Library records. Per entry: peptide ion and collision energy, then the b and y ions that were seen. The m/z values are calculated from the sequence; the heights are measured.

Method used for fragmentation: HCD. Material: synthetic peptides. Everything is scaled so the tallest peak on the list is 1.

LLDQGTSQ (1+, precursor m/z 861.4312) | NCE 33
m=147.0764 i=0.59 [y1]
m=227.1754 i=1.00 [b2]
m=234.1084 i=0.83 [y2]
m=335.1561 i=0.13 [y3]
m=342.2024 i=0.77 [b3]
m=392.1776 i=0.31 [y4]
m=470.2609 i=0.13 [b4]
m=520.2361 i=0.30 [y5]
m=527.2824 i=0.25 [b5]
m=628.3301 i=0.27 [b6]
m=635.2631 i=0.23 [y6]

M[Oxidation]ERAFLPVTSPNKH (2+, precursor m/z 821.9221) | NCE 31
m=156.0768 i=1.00 [y1]
m=284.1717 i=0.11 [y2]
m=431.2180 i=0.07 [b7++]
m=480.7522 i=0.03 [b8++]
m=495.2674 i=0.30 [y4]
m=582.2994 i=0.10 [y5]
m=651.2919 i=0.03 [b5]
m=683.3471 i=0.07 [y6]
m=683.8831 i=0.05 [y12++]
m=764.3760 i=0.31 [b6]
m=879.4683 i=0.24 [y8]
m=960.4971 i=0.14 [b8]
m=992.5524 i=0.04 [y9]
m=1061.5448 i=0.16 [b9]
m=1148.5769 i=0.38 [b10]
m=1359.6726 i=0.07 [b12]
m=1487.7675 i=0.21 [b13]

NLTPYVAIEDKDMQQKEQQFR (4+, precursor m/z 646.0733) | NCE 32
m=175.1190 i=0.19 [y1]
m=228.1343 i=0.70 [b2]
m=322.1874 i=0.08 [y2]
m=329.1819 i=0.23 [b3]
m=450.2459 i=0.06 [y3]
m=489.2454 i=0.03 [y11+++]
m=527.5877 i=0.06 [y12+++]
m=578.3045 i=0.18 [y4]
m=589.2980 i=0.04 [b5]
m=608.2966 i=0.08 [y14+++]
m=611.8035 i=0.18 [y9++]
m=631.9756 i=0.17 [y15+++]
m=664.9984 i=0.21 [y16+++]
m=669.3170 i=0.14 [y10++]
m=688.3665 i=0.03 [b6]
m=707.3471 i=0.27 [y5]
m=719.3529 i=0.22 [y17+++]
m=733.3644 i=0.30 [y11++]
m=751.7038 i=0.63 [y18+++]
m=759.4036 i=0.04 [b7]
m=785.3864 i=0.36 [y19+++]
m=835.4421 i=0.23 [y6]
m=911.9412 i=0.54 [y14++]
m=947.4598 i=1.00 [y15++]
m=963.5007 i=0.15 [y7]
m=996.9940 i=0.56 [y16++]
m=1078.5256 i=0.23 [y17++]
m=1091.5592 i=0.08 [y8]
m=1127.0520 i=0.06 [y18++]
m=1222.5997 i=0.07 [y9]
m=1709.7911 i=0.03 [y13]

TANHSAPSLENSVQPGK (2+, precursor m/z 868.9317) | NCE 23
m=301.1870 i=1.00 [y3]
m=511.2259 i=0.25 [b5]
m=582.2631 i=0.75 [b6]
m=1155.6005 i=0.75 [y11]
m=1436.6764 i=0.50 [b14]

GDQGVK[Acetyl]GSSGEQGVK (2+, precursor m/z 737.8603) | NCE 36
m=147.1128 i=0.10 [y1]
m=173.0557 i=0.11 [b2]
m=246.1812 i=0.02 [y2]
m=301.1143 i=0.11 [b3]
m=303.2027 i=0.17 [y3]
m=358.1357 i=0.28 [b4]
m=431.2613 i=0.18 [y4]
m=457.2041 i=0.08 [b5]
m=509.7618 i=0.08 [y10++]
m=560.3038 i=0.04 [y5]
m=617.3253 i=0.16 [y6]
m=627.3097 i=0.03 [b6]
m=704.3574 i=0.20 [y7]
m=791.3893 i=0.22 [y8]
m=848.4108 i=1.00 [y9]
m=1018.5164 i=0.74 [y10]
m=1117.5848 i=0.07 [y11]
m=1174.6062 i=0.17 [y12]

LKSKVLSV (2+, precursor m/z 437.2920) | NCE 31
m=118.0863 i=0.23 [y1]
m=205.1183 i=0.61 [y2]
m=242.1863 i=0.18 [b2]
m=318.2024 i=0.05 [y3]
m=329.2183 i=0.08 [b3]
m=335.2365 i=0.03 [b6++]
m=378.7525 i=0.05 [b7++]
m=380.7500 i=0.33 [y7++]
m=417.2708 i=0.05 [y4]
m=457.3133 i=0.06 [b4]
m=545.3657 i=0.08 [y5]
m=556.3817 i=0.25 [b5]
m=632.3978 i=1.00 [y6]
m=669.4658 i=0.16 [b6]
m=756.4978 i=0.09 [b7]
m=760.4927 i=0.37 [y7]

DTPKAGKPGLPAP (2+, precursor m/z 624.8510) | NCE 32
m=116.0706 i=0.70 [y1]
m=187.1077 i=0.19 [y2]
m=217.0819 i=0.25 [b2]
m=284.1605 i=0.59 [y3]
m=468.2873 i=0.13 [y10++]
m=513.2667 i=0.11 [b5]
m=516.8137 i=1.00 [y11++]
m=531.8007 i=0.06 [b11++]
m=551.3188 i=0.21 [y6]
m=567.3193 i=0.38 [b12++]
m=570.2882 i=0.03 [b6]
m=698.3832 i=0.07 [b7]
m=736.4352 i=0.16 [y8]
m=807.4723 i=0.38 [y9]
m=935.5673 i=0.10 [y10]
m=965.5414 i=0.23 [b10]
m=1032.6200 i=0.12 [y11]
m=1133.6313 i=0.03 [b12]